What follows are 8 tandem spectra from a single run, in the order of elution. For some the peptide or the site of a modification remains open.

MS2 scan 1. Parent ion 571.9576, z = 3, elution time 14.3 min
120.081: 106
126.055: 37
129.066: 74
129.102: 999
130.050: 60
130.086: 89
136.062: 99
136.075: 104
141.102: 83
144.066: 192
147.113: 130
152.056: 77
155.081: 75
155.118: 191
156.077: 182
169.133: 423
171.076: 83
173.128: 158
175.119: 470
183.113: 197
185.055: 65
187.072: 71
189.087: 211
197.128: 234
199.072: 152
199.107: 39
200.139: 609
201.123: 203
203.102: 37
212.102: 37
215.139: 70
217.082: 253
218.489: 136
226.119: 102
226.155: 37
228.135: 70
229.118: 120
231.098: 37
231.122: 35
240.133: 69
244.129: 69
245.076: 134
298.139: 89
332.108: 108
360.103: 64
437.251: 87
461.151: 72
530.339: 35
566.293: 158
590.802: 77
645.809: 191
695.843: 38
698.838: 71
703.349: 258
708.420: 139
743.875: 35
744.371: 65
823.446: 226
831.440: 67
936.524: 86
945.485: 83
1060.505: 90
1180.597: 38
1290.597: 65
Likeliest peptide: NIPVTEDNKHEYVR [confident]
Matched intensity: 26% | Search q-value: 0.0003 | Neutral mass: 1712.851 Da
Peak assignments:
136.075,imm(Y)
175.119,y(1)
200.139,a(2)
228.135,b(2)
437.251,y(3)
566.293,y(4)
645.809,y(10)++
703.349,y(5)
743.875,y(12)++
831.440,y(6)
945.485,y(7)
1060.505,y(8)
1290.597,y(10)

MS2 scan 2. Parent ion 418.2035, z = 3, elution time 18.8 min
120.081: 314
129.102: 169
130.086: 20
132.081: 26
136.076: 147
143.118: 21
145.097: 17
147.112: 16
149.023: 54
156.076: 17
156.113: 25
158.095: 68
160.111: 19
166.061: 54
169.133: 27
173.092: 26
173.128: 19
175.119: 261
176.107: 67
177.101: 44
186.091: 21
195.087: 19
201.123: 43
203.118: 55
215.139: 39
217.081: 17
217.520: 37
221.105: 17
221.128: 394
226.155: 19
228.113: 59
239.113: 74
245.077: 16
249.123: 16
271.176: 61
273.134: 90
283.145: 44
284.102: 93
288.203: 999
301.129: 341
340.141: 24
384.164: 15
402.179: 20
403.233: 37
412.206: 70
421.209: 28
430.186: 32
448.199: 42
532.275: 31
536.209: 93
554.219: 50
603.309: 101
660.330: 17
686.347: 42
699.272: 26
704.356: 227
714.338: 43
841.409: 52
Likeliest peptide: TFYHTAEDIR [confident]
Matched intensity: 72% | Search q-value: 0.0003 | Neutral mass: 1251.589 Da
Peak assignments:
120.081,imm(F)
136.076,imm(Y)
145.097,int(TA-CO)
158.095,y(1)-NH3
173.092,int(TA)
175.119,y(1)
217.081,int(ED-CO)
221.105,int(HT-H2O)
221.128,a(2)
239.113,int(HT)
245.077,int(ED)
249.123,b(2)
271.176,y(2)-NH3
273.134,int(YH-CO)
288.203,y(2)
301.129,int(YH)
384.164,int(YHT-H2O)
402.179,int(YHT)
403.233,y(3)
421.209,y(7)++
448.199,int(FYH)
532.275,y(4)
603.309,y(5)
686.347,y(6)-H2O
704.356,y(6)
841.409,y(7)

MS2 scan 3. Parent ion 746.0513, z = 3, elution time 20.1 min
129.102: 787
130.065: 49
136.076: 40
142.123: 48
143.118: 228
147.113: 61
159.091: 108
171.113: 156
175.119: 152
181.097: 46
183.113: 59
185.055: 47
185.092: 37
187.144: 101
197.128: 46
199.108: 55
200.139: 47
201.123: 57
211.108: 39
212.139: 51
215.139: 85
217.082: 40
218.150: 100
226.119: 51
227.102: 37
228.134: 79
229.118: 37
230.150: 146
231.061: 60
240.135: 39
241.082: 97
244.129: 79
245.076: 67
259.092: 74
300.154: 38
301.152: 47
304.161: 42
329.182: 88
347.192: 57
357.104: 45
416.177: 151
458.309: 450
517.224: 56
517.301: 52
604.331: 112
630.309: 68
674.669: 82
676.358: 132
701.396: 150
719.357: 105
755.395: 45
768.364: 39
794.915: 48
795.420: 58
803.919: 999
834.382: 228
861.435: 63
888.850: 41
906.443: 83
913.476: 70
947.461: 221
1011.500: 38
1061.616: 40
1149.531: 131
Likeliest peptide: ITKGDDPSAPGAGRPDQDIGLR [probable]
Matched intensity: 49% | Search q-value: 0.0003 | Protein match: Uncharacterized protein (AA0117_g6356, A0A177DB03) | Neutral mass: 2235.132 Da
Peak assignments:
175.119,y(1)
185.092,int(PS)
187.144,a(2)
197.128,b(2)-H2O
201.123,int(DI-CO)
212.139,int(TK-H2O)
215.139,b(2)
226.119,int(APG)
229.118,int(DI)
230.150,int(TK)
231.061,int(DD)
301.152,int(KGD)
416.177,int(KGDD)
458.309,y(4)
630.309,b(6)
674.669,y(20)+++
676.358,y(13)++
701.396,y(6)
755.395,y(15)++
794.915,y(16)-H2O++
795.420,y(16)-H2O++ iso1
803.919,y(16)++
861.435,y(17)++
913.476,y(8)
947.461,y(19)++
1011.500,y(20)++
Apparently also in the isolation window: AVEDKKDEEEEEDDDEEIDDSGLEAK (4+), giving y(1) 147.113, b(2) 171.113, y(2) 218.150, b(3) 300.154, y(3) 347.192, y(5) 517.301, y(6) 604.331, y(7) 719.357, y(8) 834.382

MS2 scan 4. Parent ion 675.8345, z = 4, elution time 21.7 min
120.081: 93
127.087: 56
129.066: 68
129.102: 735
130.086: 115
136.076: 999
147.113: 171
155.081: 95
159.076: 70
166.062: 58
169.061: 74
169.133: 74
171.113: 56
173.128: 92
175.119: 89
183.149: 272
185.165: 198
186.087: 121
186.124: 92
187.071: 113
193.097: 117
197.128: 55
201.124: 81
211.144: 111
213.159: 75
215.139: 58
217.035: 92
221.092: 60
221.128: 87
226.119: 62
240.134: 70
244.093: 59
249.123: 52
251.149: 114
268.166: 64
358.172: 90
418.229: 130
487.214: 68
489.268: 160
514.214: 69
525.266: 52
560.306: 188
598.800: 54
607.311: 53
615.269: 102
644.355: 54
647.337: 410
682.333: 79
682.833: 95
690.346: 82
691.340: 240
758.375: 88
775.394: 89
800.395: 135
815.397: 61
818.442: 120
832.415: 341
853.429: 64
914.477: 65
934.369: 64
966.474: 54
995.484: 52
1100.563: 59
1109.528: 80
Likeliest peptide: GGKDEQGKPIEGQGPLGGYGQSAADGVK [confident]
Matched intensity: 75% | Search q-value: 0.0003 | Neutral mass: 2699.309 Da
Peak assignments:
127.087,int(GP-CO)
129.102,y(1)-H2O
130.086,y(1)-NH3
136.076,imm(Y)
147.113,y(1)
155.081,int(GP)
159.076,int(SA)
169.061,int(EG-H2O)
171.113,int(LG)
183.149,int(PI-CO)
186.087,int(QG)
186.124,int(GK)
187.071,int(EG)
193.097,int(GY-CO)
211.144,int(PI)
221.092,int(GY)
226.119,b(3)-NH3
244.093,int(ADG)
268.166,int(GPL)
358.172,b(4)
418.229,y(4)
487.214,b(5)
489.268,y(5)
525.266,int(PIEGQ)
560.306,y(6)
598.800,b(12)++
615.269,b(6)
647.337,y(7)
682.333,b(14)-H2O++
682.833,b(14)-NH3++
691.340,b(14)++
758.375,y(8)-NH3
775.394,y(8)
800.395,b(8)
815.397,y(9)-NH3
832.415,y(9)
853.429,b(18)++
995.484,y(10)
1109.528,y(12)

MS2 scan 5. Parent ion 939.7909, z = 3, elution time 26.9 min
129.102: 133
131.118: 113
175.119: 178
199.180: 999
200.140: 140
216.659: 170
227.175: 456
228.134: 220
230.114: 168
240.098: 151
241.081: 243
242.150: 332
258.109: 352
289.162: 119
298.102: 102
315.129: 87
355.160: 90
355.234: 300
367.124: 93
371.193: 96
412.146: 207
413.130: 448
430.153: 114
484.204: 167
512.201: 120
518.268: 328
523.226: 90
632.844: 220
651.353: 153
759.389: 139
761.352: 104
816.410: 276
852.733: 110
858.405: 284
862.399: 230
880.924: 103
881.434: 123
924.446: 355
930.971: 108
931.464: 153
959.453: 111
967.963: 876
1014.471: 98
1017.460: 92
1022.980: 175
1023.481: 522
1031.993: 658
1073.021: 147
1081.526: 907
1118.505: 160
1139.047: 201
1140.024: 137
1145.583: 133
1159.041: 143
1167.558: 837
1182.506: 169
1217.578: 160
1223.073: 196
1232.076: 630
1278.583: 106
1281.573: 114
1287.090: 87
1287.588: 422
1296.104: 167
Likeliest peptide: ILQEGDVQSSENSERIGITNETQGGR [confident]
Matched intensity: 74% | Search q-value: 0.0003 | Protein match: DUF1960-domain-containing protein (AA0117_g9394, A0A177D7Q7) | Neutral mass: 2816.351 Da
Peak assignments:
175.119,y(1)
199.180,a(2)
200.140,int(VQ-CO)
227.175,b(2)
228.134,int(VQ)
230.114,int(TQ)
240.098,int(QE-H2O)
242.150,int(LQ)
258.109,int(QE)
289.162,y(3)
315.129,int(QEG)
355.234,b(3)
371.193,int(LQE)
518.268,y(5)
651.353,y(12)++
759.389,y(14)++
761.352,y(7)
816.410,y(15)++
862.399,y(8)
880.924,y(16)++
924.446,y(17)++
959.453,y(18)-NH3++
967.963,y(18)++
1022.980,y(19)-H2O++
1023.481,y(19)-NH3++
1031.993,y(19)++
1073.021,y(20)-NH3++
1081.526,y(20)++
1139.047,y(21)++
1145.583,y(11)
1159.041,y(22)-NH3++
1167.558,y(22)++
1223.073,y(23)-H2O++
1232.076,y(23)++
1287.090,y(24)-H2O++
1287.588,y(24)-NH3++
1296.104,y(24)++

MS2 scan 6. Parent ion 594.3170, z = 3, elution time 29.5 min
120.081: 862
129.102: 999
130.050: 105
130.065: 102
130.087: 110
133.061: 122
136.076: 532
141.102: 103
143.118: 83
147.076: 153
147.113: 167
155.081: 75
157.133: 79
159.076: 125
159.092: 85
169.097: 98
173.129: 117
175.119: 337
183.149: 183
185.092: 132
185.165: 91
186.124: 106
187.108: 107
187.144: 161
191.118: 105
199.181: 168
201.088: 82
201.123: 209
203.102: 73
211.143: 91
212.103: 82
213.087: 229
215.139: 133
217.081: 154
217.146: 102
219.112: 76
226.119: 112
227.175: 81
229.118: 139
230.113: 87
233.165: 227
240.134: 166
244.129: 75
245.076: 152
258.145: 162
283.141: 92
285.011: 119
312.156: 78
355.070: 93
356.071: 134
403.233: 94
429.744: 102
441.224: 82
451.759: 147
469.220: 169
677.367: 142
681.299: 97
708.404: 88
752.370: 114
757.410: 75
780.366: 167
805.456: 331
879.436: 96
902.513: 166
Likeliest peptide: SPFHPDVVPPIYERK [confident]
Matched intensity: 44% | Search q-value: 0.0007 | Protein match: Oxysterol-binding protein (AA0117_g12175, A0A177DA65) | Neutral mass: 1779.929 Da
Peak assignments:
120.081,imm(F)
129.102,y(1)-H2O
130.087,y(1)-NH3
136.076,imm(Y)
147.113,y(1)
185.092,b(2)
312.156,int(PDV)
403.233,y(6)++
441.224,a(4)
451.759,y(7)++
469.220,b(4)
681.299,b(6)
708.404,y(5)
752.370,a(7)
780.366,b(7)
805.456,y(6)
879.436,b(8)
902.513,y(7)

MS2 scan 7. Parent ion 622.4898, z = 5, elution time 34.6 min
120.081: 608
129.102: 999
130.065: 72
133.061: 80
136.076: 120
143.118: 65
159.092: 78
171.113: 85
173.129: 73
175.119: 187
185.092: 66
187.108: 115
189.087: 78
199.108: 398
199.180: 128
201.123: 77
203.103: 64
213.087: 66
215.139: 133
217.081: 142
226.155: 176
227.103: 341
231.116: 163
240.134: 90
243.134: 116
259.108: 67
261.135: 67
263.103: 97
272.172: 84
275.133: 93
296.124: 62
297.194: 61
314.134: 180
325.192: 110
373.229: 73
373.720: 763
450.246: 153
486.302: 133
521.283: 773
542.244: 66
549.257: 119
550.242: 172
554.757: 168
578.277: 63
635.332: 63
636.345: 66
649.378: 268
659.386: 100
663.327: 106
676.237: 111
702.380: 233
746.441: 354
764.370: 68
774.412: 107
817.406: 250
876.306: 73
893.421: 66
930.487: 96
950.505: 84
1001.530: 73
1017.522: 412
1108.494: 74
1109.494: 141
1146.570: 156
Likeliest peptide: QFGPHLTETDVFDAEKDDSDDPKAFQR [possible]
Neutral mass: 3107.413 Da
Peak assignments:
120.081,imm(F)
175.119,y(1)
185.092,int(DP-CO)
189.087,int(TD-CO)
213.087,int(DP)
215.139,int(LT)
217.081,int(TD)
226.155,int(PK)
259.108,b(2)-NH3
263.103,int(FD)
275.133,b(5)-H2O++
297.194,int(PKA)
325.192,y(5)++
373.720,y(6)++
450.246,y(3)
521.283,y(4)
549.257,b(5)-H2O
550.242,b(5)-NH3
554.757,b(10)-H2O++
649.378,y(5)
663.327,b(6)-NH3
764.370,b(7)-NH3
893.421,b(8)-NH3
1109.494,b(10)-NH3

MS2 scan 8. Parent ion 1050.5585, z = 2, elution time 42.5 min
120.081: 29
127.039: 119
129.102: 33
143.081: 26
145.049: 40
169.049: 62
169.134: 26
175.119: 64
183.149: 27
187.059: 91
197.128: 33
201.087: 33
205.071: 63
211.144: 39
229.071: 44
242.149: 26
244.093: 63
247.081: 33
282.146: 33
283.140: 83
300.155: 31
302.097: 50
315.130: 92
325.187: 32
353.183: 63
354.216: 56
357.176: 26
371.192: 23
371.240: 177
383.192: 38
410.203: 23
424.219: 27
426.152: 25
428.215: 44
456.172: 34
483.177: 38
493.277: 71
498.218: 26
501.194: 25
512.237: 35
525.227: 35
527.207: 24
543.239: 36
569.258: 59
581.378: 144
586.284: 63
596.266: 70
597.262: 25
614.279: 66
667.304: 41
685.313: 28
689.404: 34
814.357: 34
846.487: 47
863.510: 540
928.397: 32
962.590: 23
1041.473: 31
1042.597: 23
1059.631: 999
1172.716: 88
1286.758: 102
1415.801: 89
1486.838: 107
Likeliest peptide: AAGDEGLAENIPVPGQPIPVR [confident]
Matched intensity: 77% | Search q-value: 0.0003 | Protein match: Elongation of fatty acids protein (AA0117_g4372, A0A177DIC4) | Neutral mass: 2099.102 Da
Peak assignments:
143.081,b(2)
169.134,int(PV-CO)
175.119,y(1)
183.149,int(IP-CO)
197.128,int(PV)
201.087,int(AE)
211.144,int(IP)
242.149,int(GLA)
244.093,int(EN)
282.146,int(EGL-H2O)
283.140,int(PGQ)
300.155,int(EGL)
302.097,int(GDE)
315.130,b(4)
325.187,int(NIP)
354.216,y(3)-NH3
357.176,int(ENI)
371.192,int(EGLA)
371.240,y(3)
428.215,int(LAEN)
493.277,int(PGQPI)
501.194,b(6)
581.378,y(5)
586.284,a(7)
596.266,b(7)-H2O
614.279,b(7)
667.304,b(8)-H2O
685.313,b(8)
814.357,b(9)
846.487,y(8)-NH3
863.510,y(8)
928.397,b(10)
1042.597,y(10)-NH3
1059.631,y(10)
1172.716,y(11)
1286.758,y(12)
1415.801,y(13)
1486.838,y(14)

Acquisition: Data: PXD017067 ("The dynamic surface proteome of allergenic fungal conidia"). The study profiles surface-exposed and secreted proteins of allergenic fungal conidia by trypsin shaving, comparing the Aspergillus fumigatus surface proteome across growth temperatures and germination stages, and extends the comparison to Alternaria alternata, Penicillium rubens and Cladosporium herbarum. Sample details: organism: Alternaria alternata; material: resting conidia. Enzymatic digestion was performed using trypsin. Measurements were performed with Q Exactive as the instrument.